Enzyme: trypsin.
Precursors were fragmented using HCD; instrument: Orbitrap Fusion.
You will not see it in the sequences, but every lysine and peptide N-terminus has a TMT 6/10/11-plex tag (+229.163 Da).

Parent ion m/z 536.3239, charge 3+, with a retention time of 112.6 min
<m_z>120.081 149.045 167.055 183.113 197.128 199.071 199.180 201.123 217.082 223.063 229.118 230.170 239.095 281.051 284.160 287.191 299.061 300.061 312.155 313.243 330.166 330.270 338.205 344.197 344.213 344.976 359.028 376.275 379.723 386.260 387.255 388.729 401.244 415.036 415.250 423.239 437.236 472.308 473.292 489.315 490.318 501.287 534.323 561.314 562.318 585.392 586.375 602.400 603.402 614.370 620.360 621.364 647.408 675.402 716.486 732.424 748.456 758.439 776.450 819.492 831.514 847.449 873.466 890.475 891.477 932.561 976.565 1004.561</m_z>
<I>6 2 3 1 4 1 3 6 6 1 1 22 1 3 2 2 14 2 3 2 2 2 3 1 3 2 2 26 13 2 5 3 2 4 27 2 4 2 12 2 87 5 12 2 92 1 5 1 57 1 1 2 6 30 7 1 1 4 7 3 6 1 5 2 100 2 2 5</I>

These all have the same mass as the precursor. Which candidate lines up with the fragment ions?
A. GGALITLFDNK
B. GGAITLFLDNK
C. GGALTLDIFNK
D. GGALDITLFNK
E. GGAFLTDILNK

Answer: E

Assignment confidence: 99%
Ion assignments: {"891.477": "b7+", "562.318": "b4+", "490.318": "y2+", "603.402": "y3+", "675.402": "b5+", "415.250": "b3+", "376.275": "y1+", "230.170": "tag ion", "534.323": "a4+", "473.292": "y2-NH3+", "716.486": "y4+", "776.450": "b6+", "201.123": "internal DI-CO", "217.082": "internal TD", "831.514": "y5+", "647.408": "a5+", "120.081": "Imm-F", "1004.561": "b8+", "387.255": "a3+", "873.466": "b7-H2O+", "586.375": "y3-NH3+", "758.439": "b6-H2O+", "344.213": "b2+", "312.155": "internal LTD-H2O", "932.561": "y6+", "472.308": "y2-H2O+", "330.166": "internal LTD", "287.191": "b1+", "976.565": "a8+", "229.118": "internal DI", "199.071": "internal TD-H2O", "585.392": "y3-H2O+", "748.456": "a6+"}